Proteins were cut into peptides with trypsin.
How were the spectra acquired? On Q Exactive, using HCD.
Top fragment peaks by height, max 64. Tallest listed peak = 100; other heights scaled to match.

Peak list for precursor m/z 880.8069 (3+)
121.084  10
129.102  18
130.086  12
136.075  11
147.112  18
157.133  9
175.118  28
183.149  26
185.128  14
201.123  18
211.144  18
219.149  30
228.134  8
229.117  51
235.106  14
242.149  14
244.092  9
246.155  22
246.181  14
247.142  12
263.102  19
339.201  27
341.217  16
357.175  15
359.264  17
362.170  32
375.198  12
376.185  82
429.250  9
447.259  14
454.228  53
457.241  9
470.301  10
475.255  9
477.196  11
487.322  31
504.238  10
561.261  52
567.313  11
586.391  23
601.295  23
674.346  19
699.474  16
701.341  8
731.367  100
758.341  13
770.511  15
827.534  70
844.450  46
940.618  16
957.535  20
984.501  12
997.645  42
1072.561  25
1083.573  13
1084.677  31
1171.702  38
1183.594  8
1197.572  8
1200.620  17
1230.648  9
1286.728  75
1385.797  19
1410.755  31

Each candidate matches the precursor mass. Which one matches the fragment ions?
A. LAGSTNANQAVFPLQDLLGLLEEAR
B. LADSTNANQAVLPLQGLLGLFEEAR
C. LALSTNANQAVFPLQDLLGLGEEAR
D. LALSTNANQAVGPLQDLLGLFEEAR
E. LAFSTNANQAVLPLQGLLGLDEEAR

Pick C, LALSTNANQAVFPLQDLLGLGEEAR. How many b and y ions does each candidate match? 6 for A, 5 for B, 16 for C, 7 for D and 9 for E.

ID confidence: very strong, 99%
Peak identities: 157.13 is a2+, 175.12 is y1+, 185.13 is b2+, 228.13 is internal-GLG, 246.16 is y2+, 339.20 is internal-PLQ, 341.22 is internal-LGLG, 357.18 is internal-LQD, 375.20 is y3+, 454.23 is internal-PLQD, 504.24 is y4+, 561.26 is y5+, 567.31 is internal-PLQDL, 674.35 is y6+, 731.37 is y7+, 844.45 is y8+, 957.54 is y9+, 984.50 is b10+, 1072.56 is y10+, 1083.57 is b11+, 1183.59 is y11-NH3+, 1200.62 is y11+, 1230.65 is b12+, 1410.76 is y13+
Likely also present: IDFVDSSGLGALVQLVK, charge 2, m/z 881.00; its peaks: 147.11 is y1+, 229.12 is b2+, 246.18 is y2+, 359.26 is y3+, 376.19 is b3+, 475.26 is b4+, 487.32 is y4+, 586.39 is y5+, 699.47 is y6+, 770.51 is y7+, 827.53 is y8+, 940.62 is y9+, 1084.68 is y11+, 1171.70 is y12+, 1286.73 is y13+, 1385.80 is y14+